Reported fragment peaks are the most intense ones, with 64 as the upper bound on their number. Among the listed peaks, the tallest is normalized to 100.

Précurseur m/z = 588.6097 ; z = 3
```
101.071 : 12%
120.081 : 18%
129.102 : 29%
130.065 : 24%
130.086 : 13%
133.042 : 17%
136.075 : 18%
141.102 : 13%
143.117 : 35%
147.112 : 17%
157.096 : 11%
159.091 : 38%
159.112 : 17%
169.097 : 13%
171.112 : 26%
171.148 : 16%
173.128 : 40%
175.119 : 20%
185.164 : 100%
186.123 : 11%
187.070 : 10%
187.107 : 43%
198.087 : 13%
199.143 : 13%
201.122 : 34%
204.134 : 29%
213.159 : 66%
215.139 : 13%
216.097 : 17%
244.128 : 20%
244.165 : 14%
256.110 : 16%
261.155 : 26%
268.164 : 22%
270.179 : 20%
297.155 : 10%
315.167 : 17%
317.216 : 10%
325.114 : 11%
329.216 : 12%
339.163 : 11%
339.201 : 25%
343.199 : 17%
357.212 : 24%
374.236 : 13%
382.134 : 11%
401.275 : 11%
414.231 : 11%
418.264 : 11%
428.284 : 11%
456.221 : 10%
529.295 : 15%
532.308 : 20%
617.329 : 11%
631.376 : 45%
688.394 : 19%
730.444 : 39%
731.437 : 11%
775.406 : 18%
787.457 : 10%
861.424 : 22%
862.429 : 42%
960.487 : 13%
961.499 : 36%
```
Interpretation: QSSGENC(cam)D(cam)VVVNTLGK [unlikely] or QSSGE(cam)NC(cam)DVVVNTLGK [unlikely]
Too few site-determining ions to place the modification firmly.
Observed mass: 1762.807 Da
Ions assigned under the best match: a1 (101.071) | y1-H2O (129.102) | y1-NH3 (130.086) | Imm-C(cam) (133.042) | y1 (147.112) | y3²⁺ (159.112) | y2-H2O (186.123) | y2-NH3 (187.107) | b2-H2O (198.087) | y4-NH3²⁺ (201.122) | y2 (204.134) | b2 (216.097) | int. VNT-H2O (297.155) | int. VNT (315.167) | y3 (317.216) | y7-NH3²⁺ (357.212) | int. VVNT (414.231) | y4 (418.264) | y5 (532.308) | y6 (631.376) | y7 (730.444)

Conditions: The study covers Mycobacterium tuberculosis and Homo sapiens. Conditions of this sample: extract: FASP tryptic digest. The protease used was trypsin. Precursors were fragmented using HCD; instrument: Q Exactive.